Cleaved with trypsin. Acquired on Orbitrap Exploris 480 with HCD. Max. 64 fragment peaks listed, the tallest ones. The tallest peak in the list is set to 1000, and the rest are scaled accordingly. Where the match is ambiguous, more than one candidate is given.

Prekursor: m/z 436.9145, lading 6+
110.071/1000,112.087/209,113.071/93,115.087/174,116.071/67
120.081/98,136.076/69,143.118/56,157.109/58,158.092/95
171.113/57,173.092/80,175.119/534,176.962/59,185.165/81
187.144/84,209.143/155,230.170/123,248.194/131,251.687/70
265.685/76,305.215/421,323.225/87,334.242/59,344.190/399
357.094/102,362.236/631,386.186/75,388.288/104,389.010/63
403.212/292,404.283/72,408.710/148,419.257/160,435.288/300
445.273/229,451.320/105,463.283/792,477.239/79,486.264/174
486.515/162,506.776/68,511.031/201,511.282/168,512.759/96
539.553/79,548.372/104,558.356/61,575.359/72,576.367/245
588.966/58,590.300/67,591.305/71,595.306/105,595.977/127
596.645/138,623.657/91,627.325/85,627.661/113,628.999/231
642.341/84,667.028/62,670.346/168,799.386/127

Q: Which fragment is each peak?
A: 110.07: Imm-H, 112.09: Imm-R-NH3, 143.12: int. VA-CO, 157.11: y1-H2O, 158.09: y1-NH3, 171.11: int. VA, 175.12: y1, 305.22: cleaved tag, 334.24: a1, 344.19: y6^2+, 362.24: b1, 386.19: y3-NH3, 403.21: y3, 408.71: y7^2+, 435.29: a2, 445.27: b2-H2O, 463.28: b2, 477.24: y8^2+, 512.76: y9^2+, 548.37: a3, 558.36: b3-H2O, 576.37: b3, 670.35: y6-NH3, 799.39: y7-NH3

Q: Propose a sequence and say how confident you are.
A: (tmtpro)-GTLVAEREK(tmtpro)AHEGARPMR (firm)